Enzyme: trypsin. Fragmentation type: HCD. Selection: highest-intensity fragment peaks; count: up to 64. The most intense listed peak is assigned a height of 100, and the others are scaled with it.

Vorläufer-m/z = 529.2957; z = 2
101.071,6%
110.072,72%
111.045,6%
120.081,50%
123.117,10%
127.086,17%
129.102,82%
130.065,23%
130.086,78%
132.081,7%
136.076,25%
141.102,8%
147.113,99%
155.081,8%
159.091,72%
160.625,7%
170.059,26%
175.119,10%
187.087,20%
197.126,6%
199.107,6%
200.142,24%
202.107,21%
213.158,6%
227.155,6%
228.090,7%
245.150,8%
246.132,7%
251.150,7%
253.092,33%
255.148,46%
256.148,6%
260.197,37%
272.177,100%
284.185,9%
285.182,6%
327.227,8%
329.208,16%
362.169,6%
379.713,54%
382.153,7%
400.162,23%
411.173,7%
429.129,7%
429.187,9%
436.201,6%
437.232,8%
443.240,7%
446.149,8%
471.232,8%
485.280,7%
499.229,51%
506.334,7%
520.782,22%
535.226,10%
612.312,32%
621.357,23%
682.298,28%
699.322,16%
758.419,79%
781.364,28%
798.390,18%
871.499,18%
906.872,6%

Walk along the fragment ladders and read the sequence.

The precursor, m/z 529.2957 with charge state 2+, has neutral mass 1056.577 Da.

Stepping through the y ions from the C-terminus, beginning from water plus a proton (19.018):
y1 147.113: +128.095 = K
y2 260.197: +113.084 = L/I
y4 506.334: +246.137 = perhaps F + V (order unknown)
y5 621.357: +115.023 = D
y6 758.419: +137.062 = H
y7 871.499: +113.080 = L/I
Interval from the last y ion to the full peptide (MH+): 186.09 = W

Series: b; read from: N-terminus; start: a proton (1.007):
b ion 437.232: +436.225 = a gap that this step does not resolve
b ion 699.322: +262.090 = perhaps D + F, or M + M (order unknown)
b ion 798.390: +99.068 = V
From the last b ion to the whole peptide (MH+, less water): 241.18 = perhaps K + L/I (order unknown)

Across the two ladders, b 699.322 to the complement of y 506.334: 147.06 = F

The peptide comes out as WIHDFVLK, calculated mass 1056.576 Da. The steps do not tell L from I, so the letters chosen there are not shown by the ladders.

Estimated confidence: 99%
Peak assignments: 147.113 y1, 260.197 y2, 506.334 y4, 621.357 y5, 758.419 y6, 379.713 y6++, 871.499 y7, 437.232 b3, 699.322 b5, 798.390 b6, 129.102 y1-H2O, 130.086 y1-NH3, 272.177 a2, 520.782 parent-NH3++, 213.158 internal VL, 251.150 internal IH, 253.092 internal HD, 362.169 internal DFV, 400.162 internal HDF, 499.229 internal HDFV, 110.072 Imm-H, 120.081 Imm-F, 159.091 Imm-W